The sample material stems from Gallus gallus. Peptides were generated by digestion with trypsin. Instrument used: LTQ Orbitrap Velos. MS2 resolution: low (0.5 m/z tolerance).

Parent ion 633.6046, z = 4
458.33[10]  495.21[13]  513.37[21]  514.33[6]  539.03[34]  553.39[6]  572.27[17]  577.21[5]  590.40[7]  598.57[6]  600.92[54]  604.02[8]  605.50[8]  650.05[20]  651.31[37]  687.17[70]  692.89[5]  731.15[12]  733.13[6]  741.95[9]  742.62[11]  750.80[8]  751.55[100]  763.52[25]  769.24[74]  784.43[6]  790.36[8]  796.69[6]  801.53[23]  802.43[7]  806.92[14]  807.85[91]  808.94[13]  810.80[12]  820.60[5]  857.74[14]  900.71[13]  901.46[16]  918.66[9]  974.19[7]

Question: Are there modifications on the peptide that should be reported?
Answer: No.

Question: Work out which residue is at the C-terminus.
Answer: It is arginine (R).

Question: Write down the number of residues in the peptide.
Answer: Length: 22 residues.

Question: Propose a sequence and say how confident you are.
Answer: LNNNEFSVLEATGIFKKLPQLR, very strong, 99%

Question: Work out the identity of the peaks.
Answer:
ion	m/z
y14^2	807.85
y20^3	769.24
y16^3	600.92
y11^2	651.31
y14^3	539.03
y4	513.37
y17^3	650.05
b8-NH3	901.46
y16^2	900.71
y4-H2O or y13-H2O^3	495.21
y12^3	458.33
y13-H2O^2	741.95
y17^2	974.19
y4 isotope	514.33
y18^3	692.89

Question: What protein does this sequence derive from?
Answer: Slit homolog 2 protein (SLIT2, A0A8V0Y6V4), residues 535 to 556.

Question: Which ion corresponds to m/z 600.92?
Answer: The peak at m/z 600.92 comes from y16^3, that is, the last 16 residues (SVLEATGIFKKLPQLR), charge 3+.

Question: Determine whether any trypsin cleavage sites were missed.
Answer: Missed after K16 and K17; count 2.